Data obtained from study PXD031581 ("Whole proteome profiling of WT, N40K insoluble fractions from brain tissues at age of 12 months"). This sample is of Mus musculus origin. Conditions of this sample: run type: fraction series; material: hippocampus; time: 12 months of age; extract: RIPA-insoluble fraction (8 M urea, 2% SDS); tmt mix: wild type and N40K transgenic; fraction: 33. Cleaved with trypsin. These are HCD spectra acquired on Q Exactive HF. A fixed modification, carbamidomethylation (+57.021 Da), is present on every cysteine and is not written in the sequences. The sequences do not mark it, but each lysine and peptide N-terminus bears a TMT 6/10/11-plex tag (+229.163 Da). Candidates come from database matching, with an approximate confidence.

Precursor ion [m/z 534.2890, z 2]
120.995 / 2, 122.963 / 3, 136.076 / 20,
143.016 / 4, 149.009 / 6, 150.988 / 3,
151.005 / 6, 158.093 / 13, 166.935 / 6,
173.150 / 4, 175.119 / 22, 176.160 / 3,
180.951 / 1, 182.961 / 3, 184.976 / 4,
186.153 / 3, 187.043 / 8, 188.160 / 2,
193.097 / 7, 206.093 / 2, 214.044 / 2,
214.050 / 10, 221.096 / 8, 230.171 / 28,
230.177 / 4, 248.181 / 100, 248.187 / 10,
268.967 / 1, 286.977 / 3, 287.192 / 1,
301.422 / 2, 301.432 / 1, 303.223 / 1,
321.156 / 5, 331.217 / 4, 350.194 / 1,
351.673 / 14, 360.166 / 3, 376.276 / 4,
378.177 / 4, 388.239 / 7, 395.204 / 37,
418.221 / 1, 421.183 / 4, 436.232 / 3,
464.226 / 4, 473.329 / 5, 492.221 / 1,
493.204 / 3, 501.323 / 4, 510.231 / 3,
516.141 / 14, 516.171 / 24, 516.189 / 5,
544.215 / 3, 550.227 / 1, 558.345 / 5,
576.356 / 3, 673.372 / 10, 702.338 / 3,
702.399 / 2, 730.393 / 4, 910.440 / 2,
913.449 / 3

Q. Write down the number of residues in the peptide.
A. The peptide has 8 residues.

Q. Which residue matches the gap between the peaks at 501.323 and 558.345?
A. The peaks are 57.022 apart, matching glycine (G) with residue mass 57.021.

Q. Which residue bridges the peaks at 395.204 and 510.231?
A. Observed difference: 115.027. Matching residue: asparagine (N) with deamidation. Residue mass: 115.027.

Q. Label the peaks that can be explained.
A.
  175.119 y1 +R
  395.204 y3 +GY
  510.231 y4 +N(deam)
  331.217 b1 +T
  388.239 b2 +G
  501.323 b3 +I
  558.345 b4 +G
  673.372 b5 +N(deam)
  730.393 b6 +G
  158.093 y1-NH3
  321.156 y2-NH3
  378.177 y3-NH3
  492.221 y4-H2O
  493.204 y4-NH3
  550.227 y5-NH3
  303.223 a1
  473.329 a3
  702.399 a6
  136.076 imm(Y)
  230.171 intact tag

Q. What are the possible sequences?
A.
1. TGIGN(deam)GYR 99%

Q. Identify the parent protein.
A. Plasminogen (Plg, P20918), residues 105 to 112.

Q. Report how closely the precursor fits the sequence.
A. Expected m/z 534.2878; deviation +2.3 ppm.

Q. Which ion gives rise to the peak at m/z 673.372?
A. m/z 673.372: b5, the first 5 residues (TGIGN), charge 1+.

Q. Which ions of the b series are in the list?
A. b1, b2, b3, b4, b5 and b6.